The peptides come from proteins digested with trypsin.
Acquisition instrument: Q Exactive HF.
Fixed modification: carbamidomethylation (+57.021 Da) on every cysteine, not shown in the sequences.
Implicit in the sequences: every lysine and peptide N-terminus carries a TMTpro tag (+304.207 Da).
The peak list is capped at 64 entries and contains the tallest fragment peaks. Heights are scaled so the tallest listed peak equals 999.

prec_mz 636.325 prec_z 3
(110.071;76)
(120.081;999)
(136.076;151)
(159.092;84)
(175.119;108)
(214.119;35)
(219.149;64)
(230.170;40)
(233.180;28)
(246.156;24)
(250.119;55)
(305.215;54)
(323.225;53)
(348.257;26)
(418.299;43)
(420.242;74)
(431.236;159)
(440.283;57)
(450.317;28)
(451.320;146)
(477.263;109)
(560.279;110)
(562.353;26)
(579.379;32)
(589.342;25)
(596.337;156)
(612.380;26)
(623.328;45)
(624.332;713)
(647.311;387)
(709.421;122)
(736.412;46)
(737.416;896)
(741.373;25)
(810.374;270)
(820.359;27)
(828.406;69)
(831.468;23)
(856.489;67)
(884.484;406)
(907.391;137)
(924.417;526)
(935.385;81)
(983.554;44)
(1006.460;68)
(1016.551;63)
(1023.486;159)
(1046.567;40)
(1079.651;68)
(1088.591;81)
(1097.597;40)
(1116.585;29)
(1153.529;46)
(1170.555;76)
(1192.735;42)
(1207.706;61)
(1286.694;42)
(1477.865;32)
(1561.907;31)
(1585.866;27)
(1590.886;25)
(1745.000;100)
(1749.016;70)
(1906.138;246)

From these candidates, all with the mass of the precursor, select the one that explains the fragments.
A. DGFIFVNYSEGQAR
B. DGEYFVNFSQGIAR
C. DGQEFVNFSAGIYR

The answer is A, DGFIFVNYSEGQAR.

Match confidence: very strong
Fragment annotation:
imm F 120.081
imm Y 136.076
y1 175.119
int. VN 214.119
y2 246.156
tag ion 305.215
b1 420.242
y4 431.236
b2 477.263
y5 560.279
a3 596.337
b3 624.332
y6 647.311
a4 709.421
b4 737.416
y7 810.374
a5 856.489
b5 884.484
y8-NH3 907.391
y8 924.417
b6 983.554
y9-NH3 1006.460
y9 1023.486
b7 1097.597
y10-NH3 1153.529
y10 1170.555